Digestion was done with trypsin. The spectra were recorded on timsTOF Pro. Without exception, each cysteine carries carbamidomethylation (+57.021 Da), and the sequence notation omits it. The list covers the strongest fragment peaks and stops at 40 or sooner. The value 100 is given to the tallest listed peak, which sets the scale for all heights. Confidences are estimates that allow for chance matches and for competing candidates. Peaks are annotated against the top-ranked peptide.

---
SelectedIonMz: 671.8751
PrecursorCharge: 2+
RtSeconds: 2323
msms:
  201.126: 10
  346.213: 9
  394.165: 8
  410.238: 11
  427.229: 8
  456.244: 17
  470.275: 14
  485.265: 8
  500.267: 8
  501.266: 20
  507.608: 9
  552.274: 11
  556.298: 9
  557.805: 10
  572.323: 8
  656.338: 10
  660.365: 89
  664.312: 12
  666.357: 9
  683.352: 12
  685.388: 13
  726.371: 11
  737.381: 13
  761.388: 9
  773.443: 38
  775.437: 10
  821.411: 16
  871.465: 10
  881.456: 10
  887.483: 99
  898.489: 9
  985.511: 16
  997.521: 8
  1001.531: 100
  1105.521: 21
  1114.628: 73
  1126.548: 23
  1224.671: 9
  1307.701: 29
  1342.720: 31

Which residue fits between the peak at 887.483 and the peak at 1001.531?
The match is asparagine (N): gap 114.048, residue mass 114.043.

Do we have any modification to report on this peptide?
No, none to report.

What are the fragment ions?
346.213 y3
660.365 y6
773.443 y7
887.483 y8
1001.531 y9
501.266 y9 2+
1114.628 y10
557.805 y10 2+
456.244 b4
997.521 b9
556.298 y5-NH3
552.274 b5-H2O
666.357 b6-NH3
201.126 a2
1342.720 p
427.229 int QVAQ

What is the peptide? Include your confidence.
EVINNLSQVAQK
Match confidence: 0.90
Competing matches: nothing close

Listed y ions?
y3, y6, y7, y8, y9 and y10.

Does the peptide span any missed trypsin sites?
Zero.

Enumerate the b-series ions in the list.
b4 and b9.